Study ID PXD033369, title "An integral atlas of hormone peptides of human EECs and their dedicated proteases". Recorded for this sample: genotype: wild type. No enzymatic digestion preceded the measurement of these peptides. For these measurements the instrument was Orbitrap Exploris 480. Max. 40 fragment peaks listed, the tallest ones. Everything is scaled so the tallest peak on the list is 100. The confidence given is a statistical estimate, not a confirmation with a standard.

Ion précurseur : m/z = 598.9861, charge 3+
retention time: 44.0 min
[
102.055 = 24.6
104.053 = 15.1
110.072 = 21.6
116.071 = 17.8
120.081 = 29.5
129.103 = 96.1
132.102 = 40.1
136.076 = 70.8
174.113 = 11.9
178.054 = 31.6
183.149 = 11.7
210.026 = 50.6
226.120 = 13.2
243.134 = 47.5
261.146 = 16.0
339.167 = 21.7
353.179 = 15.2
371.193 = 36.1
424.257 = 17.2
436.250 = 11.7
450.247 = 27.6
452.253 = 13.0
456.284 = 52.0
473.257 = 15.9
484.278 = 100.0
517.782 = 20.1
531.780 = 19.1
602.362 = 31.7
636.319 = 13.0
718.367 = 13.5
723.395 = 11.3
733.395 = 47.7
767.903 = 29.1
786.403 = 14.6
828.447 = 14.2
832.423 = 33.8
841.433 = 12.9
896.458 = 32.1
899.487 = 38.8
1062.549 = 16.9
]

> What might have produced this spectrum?
  IKKDVDEAYMNKVEL | very strong, 99%

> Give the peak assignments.
102.055: imm E | 104.053: imm M | 132.102: y1 | 136.076: imm Y | 243.134: y2-H2O | 261.146: y2 | 450.247: b8^2 | 473.257: internal-MNKV | 531.780: b9^2 | 718.367: b12^2 | 733.395: y6 | 767.903: b13^2 | 828.447: b7 | 832.423: b14^2 | 841.433: y14^2 | 896.458: y7 | 899.487: b8 | 1062.549: b9

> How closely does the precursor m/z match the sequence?
Calculation gives m/z 598.9817, hence an error of +7.3 ppm.

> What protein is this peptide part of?
Keratin, type II cytoskeletal 8 (KRT8, P05787), residues 196 to 210.

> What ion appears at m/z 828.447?
The identity of the m/z 828.447 peak is b7: the first 7 residues (IKKDVDE), charge 1+.

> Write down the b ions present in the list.
b7, b8, b9, b12, b13 and b14.